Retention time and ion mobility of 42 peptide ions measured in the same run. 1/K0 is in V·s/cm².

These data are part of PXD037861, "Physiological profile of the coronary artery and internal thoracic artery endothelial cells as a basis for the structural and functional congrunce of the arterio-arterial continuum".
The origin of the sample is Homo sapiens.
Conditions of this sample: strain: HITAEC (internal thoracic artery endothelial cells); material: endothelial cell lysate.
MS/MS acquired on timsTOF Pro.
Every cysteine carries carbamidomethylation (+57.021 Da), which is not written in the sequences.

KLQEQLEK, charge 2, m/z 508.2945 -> 1/K0 0.875, RT 8.2 min
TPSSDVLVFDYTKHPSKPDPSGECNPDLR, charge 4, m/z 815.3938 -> 1/K0 0.980, RT 23.4 min
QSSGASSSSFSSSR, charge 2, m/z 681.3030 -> 1/K0 0.962, RT 7.9 min
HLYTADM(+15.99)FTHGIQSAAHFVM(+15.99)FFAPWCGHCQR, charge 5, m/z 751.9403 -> 1/K0 0.986, RT 41.6 min
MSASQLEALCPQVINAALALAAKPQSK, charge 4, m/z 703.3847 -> 1/K0 0.981, RT 43.6 min
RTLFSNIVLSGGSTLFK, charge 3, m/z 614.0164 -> 1/K0 0.925, RT 36.1 min
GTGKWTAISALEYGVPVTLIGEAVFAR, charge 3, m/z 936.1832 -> 1/K0 1.197, RT 46.8 min
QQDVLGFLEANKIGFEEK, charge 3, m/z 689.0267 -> 1/K0 0.985, RT 35.9 min
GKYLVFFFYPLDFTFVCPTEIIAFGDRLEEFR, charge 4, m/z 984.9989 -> 1/K0 1.144, RT 47.2 min
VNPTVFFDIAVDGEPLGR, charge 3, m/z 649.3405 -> 1/K0 0.971, RT 42.5 min
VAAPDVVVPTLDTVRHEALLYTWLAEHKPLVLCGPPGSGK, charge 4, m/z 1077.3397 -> 1/K0 1.221, RT 44.4 min
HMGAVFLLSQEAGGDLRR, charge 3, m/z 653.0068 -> 1/K0 0.968, RT 26.7 min
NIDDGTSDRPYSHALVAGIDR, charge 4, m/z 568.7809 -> 1/K0 0.909, RT 20.4 min
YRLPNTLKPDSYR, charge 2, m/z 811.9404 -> 1/K0 1.070, RT 18.0 min
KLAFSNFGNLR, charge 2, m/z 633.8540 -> 1/K0 0.981, RT 23.9 min
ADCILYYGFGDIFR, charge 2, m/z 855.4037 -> 1/K0 1.114, RT 41.9 min
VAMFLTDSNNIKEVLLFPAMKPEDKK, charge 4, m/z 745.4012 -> 1/K0 0.989, RT 36.9 min
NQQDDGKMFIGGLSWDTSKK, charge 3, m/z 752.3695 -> 1/K0 1.037, RT 26.2 min
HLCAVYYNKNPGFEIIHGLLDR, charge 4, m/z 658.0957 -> 1/K0 0.954, RT 34.8 min
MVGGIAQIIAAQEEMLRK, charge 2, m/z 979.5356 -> 1/K0 1.275, RT 38.8 min
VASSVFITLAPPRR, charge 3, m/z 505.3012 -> 1/K0 0.860, RT 26.2 min
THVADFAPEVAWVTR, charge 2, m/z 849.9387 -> 1/K0 1.097, RT 30.4 min
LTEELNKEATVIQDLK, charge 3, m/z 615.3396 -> 1/K0 0.908, RT 26.2 min
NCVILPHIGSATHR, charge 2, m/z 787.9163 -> 1/K0 1.079, RT 17.6 min
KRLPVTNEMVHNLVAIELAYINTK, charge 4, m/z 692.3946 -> 1/K0 0.985, RT 39.0 min
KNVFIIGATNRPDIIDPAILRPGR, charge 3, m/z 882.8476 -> 1/K0 1.068, RT 31.2 min
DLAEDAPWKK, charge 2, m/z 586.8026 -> 1/K0 0.939, RT 17.7 min
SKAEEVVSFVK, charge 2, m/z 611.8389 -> 1/K0 0.947, RT 17.6 min
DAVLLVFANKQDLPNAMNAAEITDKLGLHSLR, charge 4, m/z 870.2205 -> 1/K0 1.127, RT 40.9 min
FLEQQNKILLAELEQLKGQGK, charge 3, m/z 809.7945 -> 1/K0 1.075, RT 34.6 min
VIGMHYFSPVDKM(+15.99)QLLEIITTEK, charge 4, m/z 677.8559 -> 1/K0 0.899, RT 36.9 min
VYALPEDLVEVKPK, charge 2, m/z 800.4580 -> 1/K0 1.133, RT 27.6 min
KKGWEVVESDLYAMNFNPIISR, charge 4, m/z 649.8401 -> 1/K0 0.916, RT 36.7 min
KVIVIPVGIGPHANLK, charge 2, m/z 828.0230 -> 1/K0 1.102, RT 24.1 min
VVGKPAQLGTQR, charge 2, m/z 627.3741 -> 1/K0 0.954, RT 9.3 min
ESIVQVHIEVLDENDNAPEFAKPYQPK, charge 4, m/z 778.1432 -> 1/K0 1.023, RT 31.2 min
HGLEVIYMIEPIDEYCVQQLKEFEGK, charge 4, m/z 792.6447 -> 1/K0 1.011, RT 40.9 min
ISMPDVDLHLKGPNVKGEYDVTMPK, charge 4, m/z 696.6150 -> 1/K0 0.990, RT 29.0 min
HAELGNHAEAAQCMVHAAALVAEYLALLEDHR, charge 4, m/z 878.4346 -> 1/K0 1.113, RT 46.7 min
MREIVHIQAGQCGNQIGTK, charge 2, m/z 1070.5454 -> 1/K0 1.251, RT 16.1 min
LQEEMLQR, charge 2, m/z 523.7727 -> 1/K0 0.893, RT 13.8 min
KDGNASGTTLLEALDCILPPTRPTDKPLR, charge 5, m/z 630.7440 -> 1/K0 0.917, RT 37.8 min